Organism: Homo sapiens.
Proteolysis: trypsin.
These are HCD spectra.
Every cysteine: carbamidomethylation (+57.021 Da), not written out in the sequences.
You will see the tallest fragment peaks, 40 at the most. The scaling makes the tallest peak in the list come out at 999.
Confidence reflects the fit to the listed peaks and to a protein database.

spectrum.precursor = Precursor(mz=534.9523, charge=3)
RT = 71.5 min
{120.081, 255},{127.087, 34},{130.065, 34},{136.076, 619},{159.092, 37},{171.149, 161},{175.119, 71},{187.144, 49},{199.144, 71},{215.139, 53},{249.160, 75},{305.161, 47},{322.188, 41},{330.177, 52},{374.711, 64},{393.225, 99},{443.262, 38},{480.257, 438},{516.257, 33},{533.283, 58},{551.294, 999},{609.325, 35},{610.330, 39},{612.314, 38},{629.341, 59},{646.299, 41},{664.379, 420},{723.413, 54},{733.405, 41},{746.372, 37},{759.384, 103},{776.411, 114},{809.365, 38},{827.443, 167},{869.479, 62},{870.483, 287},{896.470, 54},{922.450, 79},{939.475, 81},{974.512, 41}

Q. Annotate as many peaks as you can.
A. {"y5": 551.294, "imm(Y)": 136.076, "y4": 480.257, "y6": 664.379, "imm(F)": 120.081, "y7": 827.443, "b6": 776.411, "b6-17": 759.384, "y3": 393.225, "b7": 939.475, "b7-17": 922.450, "y1": 175.119, "b5": 629.341, "y5-18": 533.283, "y2-17": 305.161, "y2": 322.188, "y8": 974.512, "b5-17": 612.314, "b4": 443.262, "imm(W)": 159.092}

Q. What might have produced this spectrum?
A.
- [Carbamyl]-ITGKWFYIASAFR (prob. 99%)

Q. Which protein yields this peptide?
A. Alpha-1-acid glycoprotein 2 (ORM2, P19652), residues 39 to 51 (shared; other genes: 1).

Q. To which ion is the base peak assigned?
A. m/z 551.294: y5, the last 5 residues (ASAFR), charge 1+.

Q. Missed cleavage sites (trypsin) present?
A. 1 missed: after K4.

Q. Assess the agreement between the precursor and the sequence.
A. The error is -0.2 ppm relative to the theoretical m/z of 534.9524.